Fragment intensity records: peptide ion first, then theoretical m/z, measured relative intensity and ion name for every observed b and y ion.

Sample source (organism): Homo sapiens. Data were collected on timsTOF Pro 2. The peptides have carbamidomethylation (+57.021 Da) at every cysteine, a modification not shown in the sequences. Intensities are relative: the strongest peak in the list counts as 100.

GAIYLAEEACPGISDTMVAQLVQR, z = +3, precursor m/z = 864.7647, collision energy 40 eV
BEGIN PEAKS
(242.150,100) (b3)
(402.246,19) (y3)
(405.213,14) (b4)
(515.330,5) (y4)
(518.297,4) (b5)
(523.295,24) (y9^2)
(589.334,10) (b6)
(624.324,13) (y11^2)
(643.389,18) (y5)
(709.377,14) (y13^2)
(714.426,17) (y6)
(718.377,5) (b7)
(813.494,9) (y7)
(847.420,5) (b8)
(873.437,23) (y16^2)
(918.457,4) (b9)
(944.535,12) (y8)
(1078.487,26) (b10)
(1160.609,9) (y10)
(1247.641,18) (y11)
(1345.646,26) (b13)
END PEAKS

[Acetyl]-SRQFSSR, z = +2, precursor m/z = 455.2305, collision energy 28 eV
BEGIN PEAKS
(349.183,63) (y3)
(414.210,51) (b3)
(496.251,100) (y4)
(561.278,81) (b4)
(624.310,21) (y5)
(648.310,39) (b5)
(735.342,18) (b6)
END PEAKS

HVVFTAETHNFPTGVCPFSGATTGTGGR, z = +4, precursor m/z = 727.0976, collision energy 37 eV
BEGIN PEAKS
(237.135,19) (b2)
(289.162,10) (y3)
(336.203,45) (b3)
(390.210,51) (y4)
(447.231,38) (y5)
(483.271,56) (b4)
(511.756,69) (b9^2)
(548.279,35) (y6)
(554.773,100) (y12^2)
(568.778,29) (b10^2)
(584.319,23) (b5)
(642.312,90) (b11^2)
(649.326,26) (y7)
(655.356,10) (b6)
(720.364,9) (y8)
(741.362,36) (b13^2)
(769.873,43) (b14^2)
(777.385,50) (y9)
(819.407,57) (b15^2)
(864.417,40) (y10)
(885.446,58) (b8)
(899.422,88) (b16^2)
(1011.485,23) (y11)
(1022.505,10) (b9)
(1108.538,55) (y12)
(1283.617,20) (b11)
(1285.590,9) (y25^2)
END PEAKS

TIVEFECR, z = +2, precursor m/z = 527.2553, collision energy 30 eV
BEGIN PEAKS
(215.139,56) (b2)
(335.150,63) (y2)
(464.192,19) (y3)
(611.261,23) (y4)
(740.303,100) (y5)
(839.372,84) (y6)
(952.456,9) (y7)
END PEAKS

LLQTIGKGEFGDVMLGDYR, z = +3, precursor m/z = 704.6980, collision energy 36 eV
BEGIN PEAKS
(338.182,100) (y2)
(453.209,30) (y3)
(456.282,30) (b4)
(510.231,59) (y4)
(569.366,34) (b5)
(623.315,51) (y5)
(630.335,40) (b12^2)
(743.853,25) (y13^2)
(754.355,72) (y6)
(772.364,41) (y14^2)
(828.906,15) (y15^2)
(853.424,30) (y7)
(879.430,31) (y16^2)
(940.546,9) (b9)
(943.459,53) (y17^2)
(968.451,21) (y8)
(1025.472,28) (y9)
(1144.636,33) (b11)
(1172.541,7) (y10)
(1259.663,45) (b12)
(1301.583,36) (y11)
(1358.604,75) (y12)
(1358.731,8) (b13)
(1543.721,7) (y14)
(1656.805,19) (y15)
END PEAKS

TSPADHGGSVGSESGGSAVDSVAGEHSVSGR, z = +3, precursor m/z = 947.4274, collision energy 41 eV
BEGIN PEAKS
(414.702,100) (y8^2)
(499.754,92) (y10^2)
(543.270,76) (y11^2)
(642.332,17) (y6)
(685.837,18) (y14^2)
(735.808,76) (b17^2)
(828.396,38) (y8)
(829.890,53) (y18^2)
(899.433,85) (y9)
(1116.510,50) (y25^2)
(1269.534,56) (b14)
(1299.629,85) (y13)
END PEAKS

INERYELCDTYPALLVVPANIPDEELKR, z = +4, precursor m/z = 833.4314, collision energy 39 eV
BEGIN PEAKS
(403.196,29) (b6^2)
(443.735,82) (y7^2)
(513.278,13) (b4)
(539.753,32) (b8^2)
(545.341,23) (y4)
(557.299,26) (y9^2)
(597.266,40) (b9^2)
(641.344,32) (y11^2)
(647.790,25) (b10^2)
(674.383,43) (y5)
(690.878,68) (y12^2)
(729.322,73) (b11^2)
(740.412,22) (y13^2)
(789.410,28) (y6)
(796.954,23) (y14^2)
(805.384,38) (b6)
(853.496,54) (y15^2)
(886.463,35) (y7)
(889.015,60) (y16^2)
(918.468,48) (b7)
(937.541,26) (y17^2)
(1078.499,10) (b8)
(1113.590,44) (y9)
(1193.526,100) (b9)
(1281.680,89) (y11)
(1294.573,20) (b10)
(1380.748,10) (y12)
(1457.637,24) (b11)
(1625.726,36) (b13)
END PEAKS

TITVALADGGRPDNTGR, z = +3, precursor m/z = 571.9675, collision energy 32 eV
BEGIN PEAKS
(436.720,6) (y8^2)
(447.231,22) (y4)
(465.231,100) (y9^2)
(522.745,26) (y10^2)
(558.263,10) (y11^2)
(562.258,34) (y5)
(650.324,23) (y13^2)
(659.311,11) (y6)
(699.858,31) (y14^2)
(750.382,15) (y15^2)
END PEAKS

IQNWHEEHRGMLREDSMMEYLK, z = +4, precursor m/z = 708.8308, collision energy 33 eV
BEGIN PEAKS
(242.150,38) (b2)
(260.197,67) (y2)
(356.193,76) (b3)
(423.260,86) (y3)
(542.272,16) (b4)
(651.297,19) (y10^2)
(679.331,100) (b5)
(773.359,70) (y12^2)
(901.416,40) (y7)
(937.416,33) (b7)
(1009.966,35) (b16^2)
(1075.486,86) (b17^2)
(1145.485,83) (y9)
(1205.528,71) (b19^2)
(1287.060,65) (b20^2)
END PEAKS